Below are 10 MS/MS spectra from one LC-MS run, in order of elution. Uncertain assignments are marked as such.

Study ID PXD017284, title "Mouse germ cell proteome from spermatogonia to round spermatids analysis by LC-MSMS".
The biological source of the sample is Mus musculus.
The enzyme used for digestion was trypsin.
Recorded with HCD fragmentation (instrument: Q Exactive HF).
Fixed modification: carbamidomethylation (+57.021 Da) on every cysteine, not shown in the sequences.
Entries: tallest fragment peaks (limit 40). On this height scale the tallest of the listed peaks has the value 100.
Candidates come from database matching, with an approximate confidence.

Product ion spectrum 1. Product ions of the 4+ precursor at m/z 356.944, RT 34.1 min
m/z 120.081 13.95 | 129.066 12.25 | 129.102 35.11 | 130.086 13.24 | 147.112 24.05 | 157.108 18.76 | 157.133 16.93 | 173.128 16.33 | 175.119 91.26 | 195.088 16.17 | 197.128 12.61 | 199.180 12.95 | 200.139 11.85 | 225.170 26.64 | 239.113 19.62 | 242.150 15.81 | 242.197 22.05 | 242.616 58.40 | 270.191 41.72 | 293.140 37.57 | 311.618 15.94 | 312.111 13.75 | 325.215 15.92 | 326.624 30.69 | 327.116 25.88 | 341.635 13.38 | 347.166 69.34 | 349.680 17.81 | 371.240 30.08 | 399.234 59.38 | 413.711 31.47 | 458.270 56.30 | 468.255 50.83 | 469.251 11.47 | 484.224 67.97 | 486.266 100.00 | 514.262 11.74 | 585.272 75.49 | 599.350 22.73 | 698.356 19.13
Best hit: RLESLGALTHGDR
P(correct): 99%
Runners-up: none
Mods: none; Calculated mass: 1423.7532 Da; Cleavages seen: 9 of 12; Measured neutral mass: 1423.747 Da
Peaks accounted for:
129.066	int(GA)
157.108	y1-18
175.119	y1
195.088	int(HG)
239.113	int(TH)
242.150	int(LGA)
242.197	a2
242.616	y4^2
270.191	b2
293.140	y5^2
347.166	y3
349.680	y6^2
371.240	a3
399.234	b3
413.711	y8^2
458.270	a4
468.255	b4-18
484.224	y4
486.266	b4
585.272	y5
599.350	b5
698.356	y6

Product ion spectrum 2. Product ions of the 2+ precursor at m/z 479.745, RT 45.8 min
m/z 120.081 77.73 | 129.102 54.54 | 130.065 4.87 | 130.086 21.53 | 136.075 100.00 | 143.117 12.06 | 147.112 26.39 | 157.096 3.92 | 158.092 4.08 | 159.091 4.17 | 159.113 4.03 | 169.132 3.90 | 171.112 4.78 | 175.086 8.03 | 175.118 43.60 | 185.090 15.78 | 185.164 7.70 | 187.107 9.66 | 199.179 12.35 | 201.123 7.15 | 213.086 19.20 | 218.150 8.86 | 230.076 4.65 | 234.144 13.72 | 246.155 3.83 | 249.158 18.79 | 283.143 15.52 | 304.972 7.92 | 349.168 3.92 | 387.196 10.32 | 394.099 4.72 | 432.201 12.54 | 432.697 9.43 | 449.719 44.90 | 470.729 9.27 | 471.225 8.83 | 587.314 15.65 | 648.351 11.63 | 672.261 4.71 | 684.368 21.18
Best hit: YFSVIDSK
P(correct): 95%
Runners-up: none
Mods: none; Calculated mass: 957.4807 Da; Cleavages seen: 4 of 7; Measured neutral mass: 957.475 Da
Peaks accounted for:
120.081	imm. F
129.102	y1-18
130.086	y1-17
136.075	imm. Y
147.112	y1
159.113	int(SV-28)
187.107	int(SV)
234.144	y2
283.143	a2
349.168	y3
648.351	y6

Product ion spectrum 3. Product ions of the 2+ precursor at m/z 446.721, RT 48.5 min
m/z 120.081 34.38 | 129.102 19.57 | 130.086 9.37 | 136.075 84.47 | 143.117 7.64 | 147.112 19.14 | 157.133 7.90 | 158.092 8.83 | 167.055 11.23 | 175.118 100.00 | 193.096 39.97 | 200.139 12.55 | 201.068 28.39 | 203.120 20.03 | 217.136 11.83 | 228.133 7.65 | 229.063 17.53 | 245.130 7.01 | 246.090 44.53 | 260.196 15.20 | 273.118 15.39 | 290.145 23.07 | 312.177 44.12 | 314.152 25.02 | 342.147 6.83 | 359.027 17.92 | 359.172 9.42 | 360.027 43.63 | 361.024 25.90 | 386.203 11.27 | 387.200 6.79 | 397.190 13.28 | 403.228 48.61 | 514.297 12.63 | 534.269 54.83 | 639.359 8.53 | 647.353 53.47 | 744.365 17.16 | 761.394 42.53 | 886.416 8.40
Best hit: MNLMLDR
P(correct): 99%
Runners-up: none
Mods: none; Calculated mass: 891.4306 Da; Cleavages seen: 6 of 6; Measured neutral mass: 891.427 Da
Peaks accounted for:
158.092	y1-17
175.118	y1
200.139	int(NL-28)
217.136	int(LM-28)
228.133	int(NL)
229.063	b2-17
245.130	int(LM)
246.090	b2
273.118	y2-17
290.145	y2
342.147	b3-17
359.172	b3
386.203	y3-17
403.228	y3
534.269	y4
647.353	y5
744.365	y6-17
761.394	y6

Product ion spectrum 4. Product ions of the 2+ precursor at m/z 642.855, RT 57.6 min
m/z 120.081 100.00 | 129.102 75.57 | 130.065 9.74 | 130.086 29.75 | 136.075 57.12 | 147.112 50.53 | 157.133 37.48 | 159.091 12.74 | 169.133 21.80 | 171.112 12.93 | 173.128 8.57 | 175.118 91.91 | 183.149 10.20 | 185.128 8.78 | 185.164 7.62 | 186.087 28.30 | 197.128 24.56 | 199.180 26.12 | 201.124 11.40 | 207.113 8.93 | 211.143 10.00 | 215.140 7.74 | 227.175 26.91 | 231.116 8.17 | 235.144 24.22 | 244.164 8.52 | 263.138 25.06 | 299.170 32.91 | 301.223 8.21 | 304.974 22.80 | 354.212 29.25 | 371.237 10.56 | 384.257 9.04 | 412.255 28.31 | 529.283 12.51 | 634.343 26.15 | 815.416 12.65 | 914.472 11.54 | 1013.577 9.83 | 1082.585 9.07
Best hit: RDEMLGLVPVR
P(correct): 90%
Runners-up: none
Mods: none; Calculated mass: 1283.7020 Da; Cleavages seen: 3 of 10; Measured neutral mass: 1283.695 Da
Peaks accounted for:
175.118	y1
354.212	y3-17
371.237	y3
634.343	parent-17^2
914.472	b8
1013.577	y9

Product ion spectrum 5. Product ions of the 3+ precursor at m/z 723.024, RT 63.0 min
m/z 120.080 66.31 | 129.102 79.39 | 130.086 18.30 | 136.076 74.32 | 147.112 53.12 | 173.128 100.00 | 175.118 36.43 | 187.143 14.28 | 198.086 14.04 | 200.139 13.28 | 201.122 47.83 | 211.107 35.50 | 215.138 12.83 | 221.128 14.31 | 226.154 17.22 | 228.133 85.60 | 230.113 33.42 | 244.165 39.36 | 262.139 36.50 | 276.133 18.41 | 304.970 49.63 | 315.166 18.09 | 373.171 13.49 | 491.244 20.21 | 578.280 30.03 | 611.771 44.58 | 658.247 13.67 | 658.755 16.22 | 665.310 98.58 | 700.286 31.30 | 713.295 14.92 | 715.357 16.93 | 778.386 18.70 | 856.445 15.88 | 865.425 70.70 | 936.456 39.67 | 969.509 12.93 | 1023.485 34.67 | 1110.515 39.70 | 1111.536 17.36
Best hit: VQSLTDALTQSSASLSSTQDK
P(correct): 99%
Runners-up: none
Mods: none; Calculated mass: 2166.0652 Da; Cleavages seen: 13 of 20; Measured neutral mass: 2166.050 Da
Peaks accounted for:
129.102	y1-18
130.086	y1-17
147.112	y1
173.128	int(SL-28)
187.143	int(LT-28)
200.139	a2
201.122	int(SL)
211.107	b2-17
215.138	int(LT)
228.133	b2
230.113	int(TQ)
262.139	y2
315.166	b3
373.171	y3-17
491.244	y4
578.280	y5
665.310	y6
715.357	b7
778.386	y7
865.425	y8
936.456	y9
1023.485	y10
1110.515	y11

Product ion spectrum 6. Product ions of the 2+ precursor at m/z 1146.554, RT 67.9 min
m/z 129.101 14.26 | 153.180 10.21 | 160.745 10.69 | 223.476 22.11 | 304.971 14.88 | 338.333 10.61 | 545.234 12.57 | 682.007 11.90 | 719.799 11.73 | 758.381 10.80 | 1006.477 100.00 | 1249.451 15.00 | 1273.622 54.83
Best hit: ALSKDQDFNPAVPLAENFCR
P(correct): 60%
Runners-up: none
Measured neutral mass: 2291.093 Da
Peaks accounted for:
758.381	b7
1006.477	y8
1273.622	y11

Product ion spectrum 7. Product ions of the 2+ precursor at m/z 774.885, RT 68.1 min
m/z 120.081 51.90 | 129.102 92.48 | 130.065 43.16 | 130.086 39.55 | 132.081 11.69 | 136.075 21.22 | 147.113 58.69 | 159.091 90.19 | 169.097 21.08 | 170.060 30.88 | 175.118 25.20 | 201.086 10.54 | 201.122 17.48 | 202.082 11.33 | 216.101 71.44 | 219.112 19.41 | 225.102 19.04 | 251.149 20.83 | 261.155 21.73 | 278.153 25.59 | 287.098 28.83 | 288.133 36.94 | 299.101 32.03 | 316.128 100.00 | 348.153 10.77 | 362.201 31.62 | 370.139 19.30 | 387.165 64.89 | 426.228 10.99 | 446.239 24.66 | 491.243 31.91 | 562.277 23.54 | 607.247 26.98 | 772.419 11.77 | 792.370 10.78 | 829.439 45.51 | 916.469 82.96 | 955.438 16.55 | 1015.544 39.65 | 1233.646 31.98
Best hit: WEAFVSGPLAETNK
P(correct): 99%
Runners-up: none
Mods: none; Calculated mass: 1547.7620 Da; Cleavages seen: 11 of 13; Measured neutral mass: 1547.755 Da
Peaks accounted for:
120.081	imm. F
129.102	y1-18
130.086	y1-17
147.113	y1
159.091	imm. W
201.086	int(EA)
219.112	int(AF)
261.155	y2
288.133	a2
316.128	b2
348.153	int(EAF)
362.201	y3
387.165	b3
491.243	y4
562.277	y5
772.419	y7
829.439	y8
916.469	y9
1015.544	y10
1233.646	y12

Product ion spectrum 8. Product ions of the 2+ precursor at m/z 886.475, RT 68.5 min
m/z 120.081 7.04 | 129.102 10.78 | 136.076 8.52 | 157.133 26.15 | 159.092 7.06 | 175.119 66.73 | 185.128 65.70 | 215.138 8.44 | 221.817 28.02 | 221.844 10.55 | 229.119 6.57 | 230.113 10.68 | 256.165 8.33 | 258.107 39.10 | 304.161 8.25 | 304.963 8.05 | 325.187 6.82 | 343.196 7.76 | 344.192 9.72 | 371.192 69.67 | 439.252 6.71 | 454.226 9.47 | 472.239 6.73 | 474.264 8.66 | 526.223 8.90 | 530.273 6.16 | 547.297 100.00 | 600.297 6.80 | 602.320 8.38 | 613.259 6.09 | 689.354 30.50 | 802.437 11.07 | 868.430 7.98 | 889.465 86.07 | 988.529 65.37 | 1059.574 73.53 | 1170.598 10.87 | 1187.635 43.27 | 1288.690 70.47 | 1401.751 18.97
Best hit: IAADITQAVSLSQGIER
P(correct): 99%
Runners-up: none
Mods: none; Calculated mass: 1770.9476 Da; Cleavages seen: 14 of 16; Measured neutral mass: 1770.935 Da
Peaks accounted for:
157.133	a2
175.119	y1
185.128	b2
215.138	int(IT)
229.119	int(DI)
230.113	int(TQ)
256.165	b3
258.107	int(AAD)
304.161	y2
343.196	a4
371.192	b4
474.264	y4
602.320	y5
689.354	y6
802.437	y7
889.465	y8
988.529	y9
1059.574	y10
1170.598	y11-17
1187.635	y11
1288.690	y12
1401.751	y13

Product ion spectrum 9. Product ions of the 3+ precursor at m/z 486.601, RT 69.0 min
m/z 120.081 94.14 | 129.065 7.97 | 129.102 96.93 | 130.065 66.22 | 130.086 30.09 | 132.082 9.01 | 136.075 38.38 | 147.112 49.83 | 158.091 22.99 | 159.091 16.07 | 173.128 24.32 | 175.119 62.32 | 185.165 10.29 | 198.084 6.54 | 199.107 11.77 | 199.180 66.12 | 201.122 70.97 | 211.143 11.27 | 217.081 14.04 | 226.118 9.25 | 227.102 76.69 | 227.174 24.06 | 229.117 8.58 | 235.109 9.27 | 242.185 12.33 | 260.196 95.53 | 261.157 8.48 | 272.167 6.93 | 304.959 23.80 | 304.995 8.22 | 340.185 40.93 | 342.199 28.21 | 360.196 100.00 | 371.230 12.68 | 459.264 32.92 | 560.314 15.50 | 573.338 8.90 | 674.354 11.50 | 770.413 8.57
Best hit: LLDISELNTVGAGR
P(correct): 99%
Runners-up: none
Mods: none; Calculated mass: 1456.7886 Da; Cleavages seen: 7 of 13; Measured neutral mass: 1456.781 Da
Peaks accounted for:
158.091	y1-17
175.119	y1
199.180	a2
227.174	b2
342.199	b3
360.196	y4
459.264	y5
560.314	y6
674.354	y7
770.413	y8-17

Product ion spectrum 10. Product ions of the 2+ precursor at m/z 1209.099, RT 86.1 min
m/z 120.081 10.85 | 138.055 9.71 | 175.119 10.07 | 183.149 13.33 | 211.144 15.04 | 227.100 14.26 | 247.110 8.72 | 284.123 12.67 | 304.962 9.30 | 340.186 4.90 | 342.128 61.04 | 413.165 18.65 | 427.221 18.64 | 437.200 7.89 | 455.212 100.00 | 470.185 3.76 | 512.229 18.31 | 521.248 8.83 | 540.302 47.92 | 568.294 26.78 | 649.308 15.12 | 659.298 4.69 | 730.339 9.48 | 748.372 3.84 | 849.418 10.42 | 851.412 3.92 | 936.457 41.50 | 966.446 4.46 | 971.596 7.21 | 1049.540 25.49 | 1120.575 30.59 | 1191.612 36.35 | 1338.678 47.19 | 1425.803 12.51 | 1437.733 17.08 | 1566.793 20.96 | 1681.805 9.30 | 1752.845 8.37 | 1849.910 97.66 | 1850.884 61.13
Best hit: LPEDLPADEVFAAISTVQMQSR
P(correct): 99%
Runners-up: none
Mods: none; Calculated mass: 2416.1944 Da; Cleavages seen: 18 of 21; Measured neutral mass: 2416.183 Da
Peaks accounted for:
120.081	imm. F
175.119	y1
183.149	a2
211.144	b2
227.100	int(PE)
284.123	int(PAD)
340.186	b3
342.128	int(PED)
413.165	int(PADE)
427.221	a4
437.200	b4-18
455.212	b4
521.248	y4
540.302	a5
568.294	b5
649.308	y5
659.298	int(PADEVF)
748.372	y6
849.418	y7
851.412	b8
936.457	y8
1049.540	y9
1120.575	y10
1191.612	y11
1338.678	y12
1437.733	y13
1566.793	y14
1681.805	y15
1752.845	y16
1849.910	y17